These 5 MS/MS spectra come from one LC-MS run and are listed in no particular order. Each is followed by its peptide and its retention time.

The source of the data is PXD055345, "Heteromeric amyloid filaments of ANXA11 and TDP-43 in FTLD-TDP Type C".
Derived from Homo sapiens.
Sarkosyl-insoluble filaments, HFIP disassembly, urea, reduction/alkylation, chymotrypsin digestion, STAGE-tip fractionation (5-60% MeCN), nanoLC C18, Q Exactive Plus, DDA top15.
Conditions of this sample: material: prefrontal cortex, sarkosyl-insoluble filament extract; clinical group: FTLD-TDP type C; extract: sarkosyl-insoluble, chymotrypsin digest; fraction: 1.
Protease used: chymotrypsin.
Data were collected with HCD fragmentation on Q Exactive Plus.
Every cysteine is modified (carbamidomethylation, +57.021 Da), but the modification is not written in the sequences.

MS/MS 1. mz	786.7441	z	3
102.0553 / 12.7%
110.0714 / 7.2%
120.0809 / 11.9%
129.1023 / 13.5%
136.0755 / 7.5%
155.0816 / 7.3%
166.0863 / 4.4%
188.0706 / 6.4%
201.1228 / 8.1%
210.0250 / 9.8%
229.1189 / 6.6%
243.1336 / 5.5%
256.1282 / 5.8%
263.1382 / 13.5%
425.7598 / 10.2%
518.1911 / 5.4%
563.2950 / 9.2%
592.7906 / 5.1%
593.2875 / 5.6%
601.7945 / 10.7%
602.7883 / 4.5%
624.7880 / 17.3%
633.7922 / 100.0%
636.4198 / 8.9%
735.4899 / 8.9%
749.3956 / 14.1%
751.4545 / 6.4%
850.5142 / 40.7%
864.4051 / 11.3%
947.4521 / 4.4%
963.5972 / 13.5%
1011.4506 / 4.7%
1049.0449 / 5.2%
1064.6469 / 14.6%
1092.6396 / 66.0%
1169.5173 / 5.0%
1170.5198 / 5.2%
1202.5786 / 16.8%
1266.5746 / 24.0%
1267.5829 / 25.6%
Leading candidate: VPRAVLVDLEPGTM(ox)DSVRSGPF
Probability correct: 99%
Labelled peaks: 102.0553 imm(E) | 120.0809 imm(F) | 155.0816 int. PG | 166.0863 y1 | 201.1228 int. DL-CO | 229.1189 int. DL | 243.1336 int. LE | 256.1282 int. PGT | 263.1382 y2 | 425.7598 b8++ | 518.1911 int. PGTM(ox)D | 563.2950 y5 | 601.7945 y12-CH4SO++ | 624.7880 y12-H2O++ | 633.7922 y12++ | 636.4198 b6 | 735.4899 b7 | 749.3956 y7 | 850.5142 b8 | 947.4521 y9-CH4SO | 963.5972 b9 | 1011.4506 y9 | 1064.6469 a10 | 1092.6396 b10 | 1169.5173 y11 | 1170.5198 y11 iso1 | 1202.5786 y12-CH4SO | 1266.5746 y12 | 1267.5829 y12 iso1
RT (min): 92.0

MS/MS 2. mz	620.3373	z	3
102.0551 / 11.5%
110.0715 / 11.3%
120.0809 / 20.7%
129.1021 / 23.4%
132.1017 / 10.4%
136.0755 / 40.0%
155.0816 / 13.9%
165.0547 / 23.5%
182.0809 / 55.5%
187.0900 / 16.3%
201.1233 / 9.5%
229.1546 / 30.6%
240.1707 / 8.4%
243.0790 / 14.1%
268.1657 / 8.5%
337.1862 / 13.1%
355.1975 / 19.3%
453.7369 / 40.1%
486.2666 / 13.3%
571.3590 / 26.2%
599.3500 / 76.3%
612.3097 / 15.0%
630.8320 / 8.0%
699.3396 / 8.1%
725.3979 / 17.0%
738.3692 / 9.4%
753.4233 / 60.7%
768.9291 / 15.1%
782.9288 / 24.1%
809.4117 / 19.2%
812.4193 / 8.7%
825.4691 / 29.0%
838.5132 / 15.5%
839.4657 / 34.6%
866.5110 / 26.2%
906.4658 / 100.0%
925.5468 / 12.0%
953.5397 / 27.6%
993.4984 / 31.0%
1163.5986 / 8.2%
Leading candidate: RDLTIPGLSPAERSAIY
Probability correct: 99%
Labelled peaks: 102.0551 imm(E) | 136.0755 imm(Y) | 155.0816 int. PG | 182.0809 y1 | 201.1233 int. LS | 268.1657 int. IPG | 355.1975 int. PGLS | 453.7369 y8++ | 486.2666 b4 | 571.3590 a5 | 599.3500 b5 | 612.3097 int. PAERSA | 630.8320 y12++ | 753.4233 b7 | 782.9288 b15++ | 809.4117 y7 | 838.5132 a8 | 839.4657 b16++ | 866.5110 b8 | 906.4658 y8 | 925.5468 a9 | 953.5397 b9 | 993.4984 y9 | 1163.5986 y11
RT (min): 89.6

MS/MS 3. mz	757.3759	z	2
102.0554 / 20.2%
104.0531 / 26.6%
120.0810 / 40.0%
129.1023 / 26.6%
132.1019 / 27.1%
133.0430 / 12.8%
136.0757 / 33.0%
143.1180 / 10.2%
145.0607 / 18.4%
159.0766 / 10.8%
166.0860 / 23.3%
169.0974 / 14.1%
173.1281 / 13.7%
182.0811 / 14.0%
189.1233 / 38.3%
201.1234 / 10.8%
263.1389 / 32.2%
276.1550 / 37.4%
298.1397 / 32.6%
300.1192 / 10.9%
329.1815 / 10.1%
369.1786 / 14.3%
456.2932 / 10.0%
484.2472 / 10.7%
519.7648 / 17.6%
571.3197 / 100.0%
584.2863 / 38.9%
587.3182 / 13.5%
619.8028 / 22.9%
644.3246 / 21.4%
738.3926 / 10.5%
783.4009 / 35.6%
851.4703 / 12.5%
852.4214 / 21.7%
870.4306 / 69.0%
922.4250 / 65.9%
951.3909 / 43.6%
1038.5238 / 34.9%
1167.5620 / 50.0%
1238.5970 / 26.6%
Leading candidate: IRSVDPDSPAEASGL
Probability correct: 99%
Labelled peaks: 102.0554 imm(E) | 132.1019 y1 | 145.0607 int. SG | 159.0766 int. AS | 169.0974 int. PA | 189.1233 y2 | 276.1550 y3 | 298.1397 int. PAE | 300.1192 int. PDS | 329.1815 y4-H2O | 369.1786 int. PAEA | 456.2932 b4 | 484.2472 b9++ | 519.7648 b10++ | 571.3197 b5 | 584.2863 b11++ | 619.8028 b12++ | 644.3246 y7 | 783.4009 b7 | 852.4214 b8-H2O | 870.4306 b8 | 1038.5238 b10 | 1167.5620 b11 | 1238.5970 b12
RT (min): 58.1

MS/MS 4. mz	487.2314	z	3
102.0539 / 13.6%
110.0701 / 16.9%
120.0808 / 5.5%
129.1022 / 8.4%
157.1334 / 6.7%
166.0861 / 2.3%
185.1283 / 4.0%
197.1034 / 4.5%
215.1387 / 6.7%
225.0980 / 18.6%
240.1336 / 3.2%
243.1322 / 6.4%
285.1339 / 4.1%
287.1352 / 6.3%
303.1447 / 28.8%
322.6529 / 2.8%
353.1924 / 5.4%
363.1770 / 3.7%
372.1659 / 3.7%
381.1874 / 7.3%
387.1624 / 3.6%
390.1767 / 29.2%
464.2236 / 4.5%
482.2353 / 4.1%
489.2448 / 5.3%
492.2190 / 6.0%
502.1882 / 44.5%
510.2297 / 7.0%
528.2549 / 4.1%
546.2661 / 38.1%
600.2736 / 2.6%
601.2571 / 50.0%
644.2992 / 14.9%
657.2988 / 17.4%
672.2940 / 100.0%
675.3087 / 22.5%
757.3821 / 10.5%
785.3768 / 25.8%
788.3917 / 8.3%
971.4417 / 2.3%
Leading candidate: DRDDVALEGVSHF
Probability correct: 99%
Labelled peaks: 102.0539 imm(E) | 110.0701 imm(H) | 120.0808 imm(F) | 157.1334 int. AL-CO | 166.0861 y1 | 185.1283 int. AL | 197.1034 int. SH-CO | 215.1387 int. LE-CO | 225.0980 int. SH | 243.1322 int. LE | 285.1339 y2-H2O | 303.1447 y2 | 372.1659 y3-H2O | 381.1874 int. GVSH | 387.1624 b3 | 390.1767 y3 | 489.2448 y4 | 502.1882 b4 | 528.2549 y5-H2O | 546.2661 y5 | 601.2571 b5 | 644.2992 a6 | 657.2988 y6-H2O | 672.2940 b6 | 675.3087 y6 | 757.3821 a7 | 785.3768 b7 | 788.3917 y7 | 971.4417 b9
RT (min): 72.7

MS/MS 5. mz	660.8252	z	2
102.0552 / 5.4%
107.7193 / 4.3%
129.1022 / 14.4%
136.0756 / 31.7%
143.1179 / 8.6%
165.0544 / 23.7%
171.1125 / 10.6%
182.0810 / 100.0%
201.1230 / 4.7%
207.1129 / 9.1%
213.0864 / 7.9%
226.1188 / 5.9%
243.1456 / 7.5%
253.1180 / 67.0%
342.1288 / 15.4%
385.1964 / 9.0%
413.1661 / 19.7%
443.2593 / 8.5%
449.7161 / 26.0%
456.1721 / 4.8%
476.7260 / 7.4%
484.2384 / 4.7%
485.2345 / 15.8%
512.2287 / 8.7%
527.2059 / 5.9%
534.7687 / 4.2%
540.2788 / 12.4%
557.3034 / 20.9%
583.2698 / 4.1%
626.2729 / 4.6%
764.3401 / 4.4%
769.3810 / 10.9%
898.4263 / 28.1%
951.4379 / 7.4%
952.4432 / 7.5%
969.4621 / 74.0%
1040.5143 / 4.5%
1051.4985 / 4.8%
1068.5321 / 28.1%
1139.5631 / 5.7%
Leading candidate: NKSINPDEAVAY
Probability correct: 99%
Labelled peaks: 102.0552 imm(E) | 136.0756 imm(Y) | 143.1179 int. AV-CO | 171.1125 int. AV | 182.0810 y1 | 201.1230 int. SI | 213.0864 int. PD | 226.1188 b2-NH3 | 243.1456 b2 | 253.1180 y2 | 342.1288 int. PDE | 385.1964 b7++ | 413.1661 int. PDEA | 443.2593 b4 | 449.7161 b8++ | 456.1721 int. NPDE | 476.7260 b9-NH3++ | 485.2345 b9++ | 534.7687 b10++ | 540.2788 b5-NH3 | 557.3034 b5 | 583.2698 int. PDEAVA | 764.3401 y7 | 769.3810 b7 | 898.4263 b8 | 952.4432 b9-NH3 | 969.4621 b9 | 1051.4985 b10-NH3 | 1068.5321 b10 | 1139.5631 b11
RT (min): 48.6